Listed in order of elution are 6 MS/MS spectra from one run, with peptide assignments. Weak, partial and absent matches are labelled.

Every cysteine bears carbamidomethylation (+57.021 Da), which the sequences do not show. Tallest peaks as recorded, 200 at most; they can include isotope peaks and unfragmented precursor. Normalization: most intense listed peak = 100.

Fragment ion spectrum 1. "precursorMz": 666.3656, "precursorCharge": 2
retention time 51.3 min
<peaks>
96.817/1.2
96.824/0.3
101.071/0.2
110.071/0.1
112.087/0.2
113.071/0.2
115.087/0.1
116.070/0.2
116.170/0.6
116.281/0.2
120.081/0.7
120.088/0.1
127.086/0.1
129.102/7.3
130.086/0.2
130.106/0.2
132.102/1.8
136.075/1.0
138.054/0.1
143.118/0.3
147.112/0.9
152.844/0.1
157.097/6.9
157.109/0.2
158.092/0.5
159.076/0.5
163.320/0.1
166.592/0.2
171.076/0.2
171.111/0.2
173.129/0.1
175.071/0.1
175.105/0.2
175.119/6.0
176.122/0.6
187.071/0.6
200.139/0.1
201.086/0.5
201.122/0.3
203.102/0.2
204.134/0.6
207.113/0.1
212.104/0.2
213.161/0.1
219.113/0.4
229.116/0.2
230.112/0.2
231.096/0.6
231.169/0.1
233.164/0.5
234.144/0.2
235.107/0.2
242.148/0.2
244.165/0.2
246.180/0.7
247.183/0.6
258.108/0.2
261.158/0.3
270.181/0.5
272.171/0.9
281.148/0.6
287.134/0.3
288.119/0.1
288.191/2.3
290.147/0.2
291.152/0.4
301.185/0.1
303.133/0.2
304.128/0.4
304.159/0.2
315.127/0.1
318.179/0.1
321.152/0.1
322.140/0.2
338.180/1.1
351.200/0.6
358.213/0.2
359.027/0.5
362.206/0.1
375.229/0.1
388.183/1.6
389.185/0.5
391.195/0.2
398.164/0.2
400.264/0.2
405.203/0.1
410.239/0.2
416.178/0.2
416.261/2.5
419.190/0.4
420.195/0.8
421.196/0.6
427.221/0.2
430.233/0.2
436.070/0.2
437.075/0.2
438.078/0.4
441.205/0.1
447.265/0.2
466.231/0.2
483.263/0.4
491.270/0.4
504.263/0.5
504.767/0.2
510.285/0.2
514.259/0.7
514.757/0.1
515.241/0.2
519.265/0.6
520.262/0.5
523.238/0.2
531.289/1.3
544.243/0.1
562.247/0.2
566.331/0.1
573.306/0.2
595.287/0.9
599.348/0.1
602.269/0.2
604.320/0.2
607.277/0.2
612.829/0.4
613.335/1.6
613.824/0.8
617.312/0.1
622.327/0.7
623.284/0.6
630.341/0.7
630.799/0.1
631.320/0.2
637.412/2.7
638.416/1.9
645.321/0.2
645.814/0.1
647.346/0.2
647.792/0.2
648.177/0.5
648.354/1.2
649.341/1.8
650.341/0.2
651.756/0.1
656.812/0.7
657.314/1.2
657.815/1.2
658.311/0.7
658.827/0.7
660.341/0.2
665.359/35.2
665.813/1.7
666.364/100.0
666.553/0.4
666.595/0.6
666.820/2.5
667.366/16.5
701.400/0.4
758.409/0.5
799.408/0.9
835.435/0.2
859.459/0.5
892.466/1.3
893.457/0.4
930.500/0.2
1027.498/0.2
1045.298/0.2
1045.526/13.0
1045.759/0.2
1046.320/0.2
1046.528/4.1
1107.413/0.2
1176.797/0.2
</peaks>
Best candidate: no reliable match

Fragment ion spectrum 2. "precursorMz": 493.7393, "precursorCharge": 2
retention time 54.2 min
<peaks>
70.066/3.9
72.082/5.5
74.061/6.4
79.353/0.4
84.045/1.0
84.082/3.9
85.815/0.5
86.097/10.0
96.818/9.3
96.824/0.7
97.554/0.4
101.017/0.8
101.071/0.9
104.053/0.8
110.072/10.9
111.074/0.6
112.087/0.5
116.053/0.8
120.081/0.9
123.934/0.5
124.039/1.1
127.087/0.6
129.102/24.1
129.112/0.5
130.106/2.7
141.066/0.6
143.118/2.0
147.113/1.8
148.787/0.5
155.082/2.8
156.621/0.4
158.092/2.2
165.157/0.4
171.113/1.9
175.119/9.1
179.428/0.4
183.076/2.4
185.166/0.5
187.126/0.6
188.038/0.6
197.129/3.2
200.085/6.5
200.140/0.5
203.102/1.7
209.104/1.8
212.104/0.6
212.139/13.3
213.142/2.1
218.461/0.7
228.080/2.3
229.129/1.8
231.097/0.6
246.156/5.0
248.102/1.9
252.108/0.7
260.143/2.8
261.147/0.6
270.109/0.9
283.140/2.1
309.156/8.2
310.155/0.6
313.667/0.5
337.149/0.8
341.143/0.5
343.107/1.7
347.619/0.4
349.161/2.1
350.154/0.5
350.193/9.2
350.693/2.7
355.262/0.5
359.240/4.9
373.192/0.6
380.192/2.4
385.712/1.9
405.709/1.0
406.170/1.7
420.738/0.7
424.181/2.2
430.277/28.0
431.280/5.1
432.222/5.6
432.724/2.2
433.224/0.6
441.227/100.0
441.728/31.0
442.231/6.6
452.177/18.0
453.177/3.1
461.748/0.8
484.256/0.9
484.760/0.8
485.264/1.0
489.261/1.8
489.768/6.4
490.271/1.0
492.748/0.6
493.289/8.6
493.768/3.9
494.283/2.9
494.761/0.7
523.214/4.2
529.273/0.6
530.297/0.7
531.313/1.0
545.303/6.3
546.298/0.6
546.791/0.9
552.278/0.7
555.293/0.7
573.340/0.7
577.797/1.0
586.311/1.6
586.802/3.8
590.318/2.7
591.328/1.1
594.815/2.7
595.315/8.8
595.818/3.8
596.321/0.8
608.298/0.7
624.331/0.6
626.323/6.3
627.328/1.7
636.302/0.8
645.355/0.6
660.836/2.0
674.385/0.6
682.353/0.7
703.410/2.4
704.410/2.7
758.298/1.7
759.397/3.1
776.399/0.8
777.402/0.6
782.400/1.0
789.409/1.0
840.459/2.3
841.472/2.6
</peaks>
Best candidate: unidentified

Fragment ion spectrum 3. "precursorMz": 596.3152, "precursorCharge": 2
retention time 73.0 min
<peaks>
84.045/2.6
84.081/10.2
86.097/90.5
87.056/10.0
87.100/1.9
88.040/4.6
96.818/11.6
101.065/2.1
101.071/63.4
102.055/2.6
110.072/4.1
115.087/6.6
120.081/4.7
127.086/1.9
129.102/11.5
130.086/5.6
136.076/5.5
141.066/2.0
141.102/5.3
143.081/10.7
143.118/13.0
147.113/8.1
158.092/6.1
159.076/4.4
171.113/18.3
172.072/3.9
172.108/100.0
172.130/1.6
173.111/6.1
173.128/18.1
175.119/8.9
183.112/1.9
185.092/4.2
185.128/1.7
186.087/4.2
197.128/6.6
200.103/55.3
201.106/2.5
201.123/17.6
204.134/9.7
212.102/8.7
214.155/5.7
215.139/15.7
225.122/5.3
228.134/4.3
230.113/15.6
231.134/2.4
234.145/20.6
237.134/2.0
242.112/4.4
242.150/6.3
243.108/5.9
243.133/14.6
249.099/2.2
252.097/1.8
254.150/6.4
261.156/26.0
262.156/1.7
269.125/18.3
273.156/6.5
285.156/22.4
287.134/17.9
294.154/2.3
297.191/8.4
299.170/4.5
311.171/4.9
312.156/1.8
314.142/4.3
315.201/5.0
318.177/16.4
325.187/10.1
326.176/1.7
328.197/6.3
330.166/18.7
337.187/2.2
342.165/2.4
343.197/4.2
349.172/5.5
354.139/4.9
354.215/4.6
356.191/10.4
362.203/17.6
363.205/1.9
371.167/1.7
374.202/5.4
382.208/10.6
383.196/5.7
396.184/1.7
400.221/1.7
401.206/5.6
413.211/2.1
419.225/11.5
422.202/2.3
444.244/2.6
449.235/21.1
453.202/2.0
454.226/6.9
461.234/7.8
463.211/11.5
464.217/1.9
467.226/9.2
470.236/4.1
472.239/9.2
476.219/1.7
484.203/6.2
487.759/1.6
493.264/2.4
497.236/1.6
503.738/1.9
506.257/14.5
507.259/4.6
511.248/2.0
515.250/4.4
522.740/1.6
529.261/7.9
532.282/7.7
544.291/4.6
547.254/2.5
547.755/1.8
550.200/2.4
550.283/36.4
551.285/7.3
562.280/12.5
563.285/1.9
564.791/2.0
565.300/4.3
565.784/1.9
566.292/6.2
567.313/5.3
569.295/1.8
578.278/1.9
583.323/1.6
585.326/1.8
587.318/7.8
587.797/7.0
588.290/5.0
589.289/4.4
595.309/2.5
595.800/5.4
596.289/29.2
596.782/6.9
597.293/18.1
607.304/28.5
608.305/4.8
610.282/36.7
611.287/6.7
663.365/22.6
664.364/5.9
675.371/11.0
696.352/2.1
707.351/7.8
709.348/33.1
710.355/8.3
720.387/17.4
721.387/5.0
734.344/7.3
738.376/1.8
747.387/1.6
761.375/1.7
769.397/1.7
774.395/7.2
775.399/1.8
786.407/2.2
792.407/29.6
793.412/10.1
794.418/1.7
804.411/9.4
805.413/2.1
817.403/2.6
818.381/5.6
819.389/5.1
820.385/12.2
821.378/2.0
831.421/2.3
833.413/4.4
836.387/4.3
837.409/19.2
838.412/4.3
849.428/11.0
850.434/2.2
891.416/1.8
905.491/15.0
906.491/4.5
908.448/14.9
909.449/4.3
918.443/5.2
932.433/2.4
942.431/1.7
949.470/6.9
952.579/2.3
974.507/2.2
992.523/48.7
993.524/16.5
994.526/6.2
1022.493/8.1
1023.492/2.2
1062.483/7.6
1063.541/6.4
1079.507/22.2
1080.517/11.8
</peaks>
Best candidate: TLPTATSTTNGK
Match confidence: very likely
Mods: none
Intensity explained: 14%
Bond coverage: 6 of 11
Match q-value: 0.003
Matched peaks: 84.081: K-NH3 immonium; 86.097: L/I immonium; 87.056: N immonium; 87.100: L/I immonium 13C; 129.102: y1-H2O; 130.086: y1-NH3; 147.113: y1; 197.128: b2-H2O; 204.134: y2; 215.139: b2; 318.177: y3; 419.225: y4; 567.313: b6-H2O; 585.326: b6; 587.797: p-NH3^2; 607.304: y6; 608.305: y6 13C; 761.375: y8-H2O

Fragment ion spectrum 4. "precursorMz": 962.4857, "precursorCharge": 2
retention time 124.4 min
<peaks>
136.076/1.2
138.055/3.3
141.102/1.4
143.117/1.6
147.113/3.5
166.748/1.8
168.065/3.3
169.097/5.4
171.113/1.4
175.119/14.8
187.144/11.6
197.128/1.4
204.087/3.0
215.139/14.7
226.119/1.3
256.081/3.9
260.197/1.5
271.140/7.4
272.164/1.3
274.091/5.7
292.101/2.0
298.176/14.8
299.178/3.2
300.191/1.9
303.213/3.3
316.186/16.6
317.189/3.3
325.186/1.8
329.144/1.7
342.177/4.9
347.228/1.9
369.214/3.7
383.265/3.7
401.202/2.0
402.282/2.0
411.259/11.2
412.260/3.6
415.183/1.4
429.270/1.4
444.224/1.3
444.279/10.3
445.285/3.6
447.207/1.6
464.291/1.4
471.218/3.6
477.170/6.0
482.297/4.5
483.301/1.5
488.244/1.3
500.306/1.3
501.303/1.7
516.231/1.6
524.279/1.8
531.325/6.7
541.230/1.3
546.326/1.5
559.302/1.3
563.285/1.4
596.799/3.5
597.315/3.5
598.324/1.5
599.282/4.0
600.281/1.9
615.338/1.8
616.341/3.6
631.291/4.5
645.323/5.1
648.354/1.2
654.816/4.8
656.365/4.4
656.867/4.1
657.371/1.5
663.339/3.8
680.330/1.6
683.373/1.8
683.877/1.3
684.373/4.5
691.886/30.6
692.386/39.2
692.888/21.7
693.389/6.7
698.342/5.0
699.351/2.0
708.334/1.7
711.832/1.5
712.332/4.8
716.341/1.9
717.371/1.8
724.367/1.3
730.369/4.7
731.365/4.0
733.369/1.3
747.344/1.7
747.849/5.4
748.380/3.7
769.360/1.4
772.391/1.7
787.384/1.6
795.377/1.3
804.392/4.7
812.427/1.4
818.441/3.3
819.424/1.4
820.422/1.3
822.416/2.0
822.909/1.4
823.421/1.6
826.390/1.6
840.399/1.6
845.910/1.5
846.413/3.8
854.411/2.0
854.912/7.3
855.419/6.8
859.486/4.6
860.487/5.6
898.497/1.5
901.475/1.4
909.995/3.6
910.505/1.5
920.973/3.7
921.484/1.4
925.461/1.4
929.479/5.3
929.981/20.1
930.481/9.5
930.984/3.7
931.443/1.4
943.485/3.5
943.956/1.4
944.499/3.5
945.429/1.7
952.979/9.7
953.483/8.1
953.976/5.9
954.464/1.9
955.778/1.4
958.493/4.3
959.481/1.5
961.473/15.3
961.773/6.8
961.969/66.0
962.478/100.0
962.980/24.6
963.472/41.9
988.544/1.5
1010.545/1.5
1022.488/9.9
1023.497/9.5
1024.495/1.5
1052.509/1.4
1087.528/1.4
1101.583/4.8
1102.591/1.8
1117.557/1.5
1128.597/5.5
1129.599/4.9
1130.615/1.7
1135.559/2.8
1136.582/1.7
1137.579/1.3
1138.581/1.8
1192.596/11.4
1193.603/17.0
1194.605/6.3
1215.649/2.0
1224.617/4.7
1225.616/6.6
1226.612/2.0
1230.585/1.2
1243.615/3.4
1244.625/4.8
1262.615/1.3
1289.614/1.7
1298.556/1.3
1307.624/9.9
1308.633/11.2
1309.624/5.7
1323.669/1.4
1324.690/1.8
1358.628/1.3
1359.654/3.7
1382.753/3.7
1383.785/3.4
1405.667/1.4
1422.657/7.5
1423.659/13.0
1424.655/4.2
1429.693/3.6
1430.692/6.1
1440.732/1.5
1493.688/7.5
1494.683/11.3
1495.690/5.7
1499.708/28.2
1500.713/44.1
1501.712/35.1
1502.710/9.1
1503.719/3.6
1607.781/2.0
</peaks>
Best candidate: none found

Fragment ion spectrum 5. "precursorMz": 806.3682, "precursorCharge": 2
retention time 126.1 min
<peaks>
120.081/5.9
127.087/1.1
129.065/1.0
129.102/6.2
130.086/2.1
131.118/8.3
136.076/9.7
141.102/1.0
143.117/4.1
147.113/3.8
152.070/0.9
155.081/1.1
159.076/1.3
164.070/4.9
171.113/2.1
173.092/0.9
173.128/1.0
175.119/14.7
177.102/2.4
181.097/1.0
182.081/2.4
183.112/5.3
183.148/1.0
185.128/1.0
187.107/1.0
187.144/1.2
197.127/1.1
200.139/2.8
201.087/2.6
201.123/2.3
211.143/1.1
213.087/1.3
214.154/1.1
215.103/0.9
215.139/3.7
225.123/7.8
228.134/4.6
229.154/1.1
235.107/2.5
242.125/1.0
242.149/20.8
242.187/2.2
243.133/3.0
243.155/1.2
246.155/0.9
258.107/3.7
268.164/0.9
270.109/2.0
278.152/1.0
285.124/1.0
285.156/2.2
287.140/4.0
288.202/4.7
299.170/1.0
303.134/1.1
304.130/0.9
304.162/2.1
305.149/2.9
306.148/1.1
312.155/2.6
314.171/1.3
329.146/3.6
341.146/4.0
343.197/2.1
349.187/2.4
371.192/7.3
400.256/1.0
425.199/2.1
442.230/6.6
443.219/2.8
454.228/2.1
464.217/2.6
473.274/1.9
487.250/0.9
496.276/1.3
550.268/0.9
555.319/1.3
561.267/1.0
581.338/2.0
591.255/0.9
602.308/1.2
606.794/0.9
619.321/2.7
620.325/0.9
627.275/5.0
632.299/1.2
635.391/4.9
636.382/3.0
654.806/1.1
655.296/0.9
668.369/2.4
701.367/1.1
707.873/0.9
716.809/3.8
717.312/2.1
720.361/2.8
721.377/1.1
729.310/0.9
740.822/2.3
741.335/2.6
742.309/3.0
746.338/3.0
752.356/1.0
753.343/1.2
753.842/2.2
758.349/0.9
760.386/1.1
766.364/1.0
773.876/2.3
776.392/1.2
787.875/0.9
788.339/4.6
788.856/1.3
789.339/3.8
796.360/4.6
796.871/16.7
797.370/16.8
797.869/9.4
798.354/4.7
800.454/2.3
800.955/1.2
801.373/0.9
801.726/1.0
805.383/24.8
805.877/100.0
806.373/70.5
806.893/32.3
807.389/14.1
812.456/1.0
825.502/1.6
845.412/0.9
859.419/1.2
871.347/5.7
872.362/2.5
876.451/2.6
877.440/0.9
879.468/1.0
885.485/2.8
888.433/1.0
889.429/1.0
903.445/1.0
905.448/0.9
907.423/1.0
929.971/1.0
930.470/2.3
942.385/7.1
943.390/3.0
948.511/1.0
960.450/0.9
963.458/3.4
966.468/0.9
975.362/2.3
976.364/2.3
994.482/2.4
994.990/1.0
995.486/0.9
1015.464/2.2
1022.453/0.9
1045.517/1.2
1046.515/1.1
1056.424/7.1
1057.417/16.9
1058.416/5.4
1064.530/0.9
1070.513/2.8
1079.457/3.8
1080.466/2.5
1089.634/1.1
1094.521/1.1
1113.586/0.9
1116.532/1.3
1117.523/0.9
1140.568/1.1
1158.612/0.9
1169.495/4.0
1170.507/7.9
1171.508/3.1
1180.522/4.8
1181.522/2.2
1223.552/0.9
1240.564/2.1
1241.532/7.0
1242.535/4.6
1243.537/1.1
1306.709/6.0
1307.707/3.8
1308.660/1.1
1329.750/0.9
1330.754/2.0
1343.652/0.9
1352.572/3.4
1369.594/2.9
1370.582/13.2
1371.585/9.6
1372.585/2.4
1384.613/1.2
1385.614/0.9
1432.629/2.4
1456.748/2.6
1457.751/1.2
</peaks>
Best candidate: LQEAINAEDYDAMK with an M+1 precursor
Match confidence: very likely
Mods: none
Intensity explained: 45%
Bond coverage: 12 of 13
Matched peaks: 129.102: y1-H2O; 130.086: y1-NH3; 136.076: Y immonium; 147.113: y1; 214.154: a2; 225.123: b2-NH3; 242.149: b2; 243.155: b2 13C; 278.152: y2; 299.170: int(AIN); 314.171: int(EAI); 329.146: int(QEA); 343.197: a3; 349.187: y3; 371.192: b3; 425.199: b4-NH3; 442.230: b4; 464.217: y4; 555.319: b5; 627.275: y5; 740.822: y13-NH3^2; 742.309: y6; 796.871: p-H2O^2; 797.370: p-H2O^2 13C; 797.869: p-H2O^2 13C2; 805.877: p^2; 806.373: p^2 13C; 871.347: y7; 942.385: y8; 943.390: y8 13C; 966.468: b9-H2O; 1056.424: y9; 1169.495: y10; 1170.507: y10 13C; 1171.508: y10 13C2; 1240.564: y11; 1352.572: y12-NH3; 1369.594: y12

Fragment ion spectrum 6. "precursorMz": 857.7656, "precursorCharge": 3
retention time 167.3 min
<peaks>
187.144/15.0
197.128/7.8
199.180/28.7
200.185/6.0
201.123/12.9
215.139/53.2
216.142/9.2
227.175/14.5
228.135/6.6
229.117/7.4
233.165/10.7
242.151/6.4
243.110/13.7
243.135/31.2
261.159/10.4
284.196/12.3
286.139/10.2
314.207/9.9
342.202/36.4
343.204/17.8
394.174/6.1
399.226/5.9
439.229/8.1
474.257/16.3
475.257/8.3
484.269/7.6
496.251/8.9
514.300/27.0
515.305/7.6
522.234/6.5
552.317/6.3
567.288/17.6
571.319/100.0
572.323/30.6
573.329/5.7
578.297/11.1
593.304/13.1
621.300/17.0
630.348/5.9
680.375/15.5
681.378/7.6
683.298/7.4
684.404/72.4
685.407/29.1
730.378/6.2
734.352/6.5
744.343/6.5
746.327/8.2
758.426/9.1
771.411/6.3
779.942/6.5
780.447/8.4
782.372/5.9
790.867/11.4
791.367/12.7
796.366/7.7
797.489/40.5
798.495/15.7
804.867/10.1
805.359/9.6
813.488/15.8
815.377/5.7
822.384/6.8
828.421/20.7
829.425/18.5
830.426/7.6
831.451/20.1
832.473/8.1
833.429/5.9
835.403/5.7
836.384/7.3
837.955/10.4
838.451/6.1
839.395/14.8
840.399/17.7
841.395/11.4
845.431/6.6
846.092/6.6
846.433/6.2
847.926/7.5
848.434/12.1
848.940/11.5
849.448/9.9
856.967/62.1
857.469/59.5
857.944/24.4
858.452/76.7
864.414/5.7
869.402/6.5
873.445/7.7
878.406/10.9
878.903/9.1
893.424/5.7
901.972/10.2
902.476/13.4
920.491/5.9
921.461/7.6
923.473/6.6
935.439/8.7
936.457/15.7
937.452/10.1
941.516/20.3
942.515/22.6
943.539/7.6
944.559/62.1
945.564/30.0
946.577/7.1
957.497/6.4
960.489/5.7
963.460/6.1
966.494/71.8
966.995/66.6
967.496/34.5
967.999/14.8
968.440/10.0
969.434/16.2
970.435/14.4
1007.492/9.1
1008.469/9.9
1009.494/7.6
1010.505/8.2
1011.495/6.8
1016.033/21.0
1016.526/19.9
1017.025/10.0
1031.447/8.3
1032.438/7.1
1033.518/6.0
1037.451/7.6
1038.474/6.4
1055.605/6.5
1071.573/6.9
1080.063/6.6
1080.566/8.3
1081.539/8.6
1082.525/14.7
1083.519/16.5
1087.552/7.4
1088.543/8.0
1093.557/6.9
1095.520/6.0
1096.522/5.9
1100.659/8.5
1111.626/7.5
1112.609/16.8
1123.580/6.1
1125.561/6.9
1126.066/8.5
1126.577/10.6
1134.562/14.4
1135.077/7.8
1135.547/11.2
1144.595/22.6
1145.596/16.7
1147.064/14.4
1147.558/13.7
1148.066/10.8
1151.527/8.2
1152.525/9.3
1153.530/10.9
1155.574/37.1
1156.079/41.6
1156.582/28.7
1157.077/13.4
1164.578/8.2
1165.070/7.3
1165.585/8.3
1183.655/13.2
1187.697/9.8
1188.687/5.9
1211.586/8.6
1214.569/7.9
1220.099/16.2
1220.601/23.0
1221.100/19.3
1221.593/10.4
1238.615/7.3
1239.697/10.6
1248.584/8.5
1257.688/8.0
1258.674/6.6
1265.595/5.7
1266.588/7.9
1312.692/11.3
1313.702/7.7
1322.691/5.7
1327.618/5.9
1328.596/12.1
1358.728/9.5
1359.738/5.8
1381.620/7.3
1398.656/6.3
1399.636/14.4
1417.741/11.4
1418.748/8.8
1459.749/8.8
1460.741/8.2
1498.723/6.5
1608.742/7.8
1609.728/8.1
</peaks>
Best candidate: not identified

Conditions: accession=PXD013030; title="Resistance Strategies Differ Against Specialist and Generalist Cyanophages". Sample conditions: organism: Synechococcus; treatment: uninfected. Digest: trypsin. These are HCD spectra acquired on Q Exactive.